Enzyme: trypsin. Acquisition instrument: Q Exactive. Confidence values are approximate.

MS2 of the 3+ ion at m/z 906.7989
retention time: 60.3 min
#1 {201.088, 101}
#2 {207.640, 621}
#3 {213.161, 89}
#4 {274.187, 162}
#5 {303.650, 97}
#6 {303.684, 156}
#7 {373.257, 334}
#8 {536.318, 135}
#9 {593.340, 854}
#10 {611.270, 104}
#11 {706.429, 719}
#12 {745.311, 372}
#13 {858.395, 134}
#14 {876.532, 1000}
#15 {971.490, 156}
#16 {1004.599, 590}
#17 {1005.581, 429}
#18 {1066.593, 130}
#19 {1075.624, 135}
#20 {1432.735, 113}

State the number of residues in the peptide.
It has 25 residues.

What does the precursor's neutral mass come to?
The expression (m/z − 1.00728) × 3 evaluates to 2717.375 Da.

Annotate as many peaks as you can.
- 274.187: y2 +VR
- 373.257: y3 +V
- 536.318: y4 +Y
- 593.340: y5 +G
- 706.429: y6 +L
- 876.532: y8 +GI
- 1004.599: y9 +Q
- 1075.624: y10 +A
- 1432.735: y13 +ENN
- 745.311: b7
- 858.395: b8 +I
- 971.490: b9 +L
- 201.088: internal-EA

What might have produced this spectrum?
AAWSEAEILSEVENNAQGILGYVVR 99%

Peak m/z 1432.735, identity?
m/z 1432.735 is assigned as y13, that is, the last 13 residues (ENNAQGILGYVVR), charge 1+.

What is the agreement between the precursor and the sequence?
That is an error of +3.2 ppm, since the calculated m/z is 906.7960.

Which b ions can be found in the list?
b7, b8 and b9.

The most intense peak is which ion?
m/z 876.532 is identified as y8, representing the last 8 residues (GILGYVVR), charge 1+.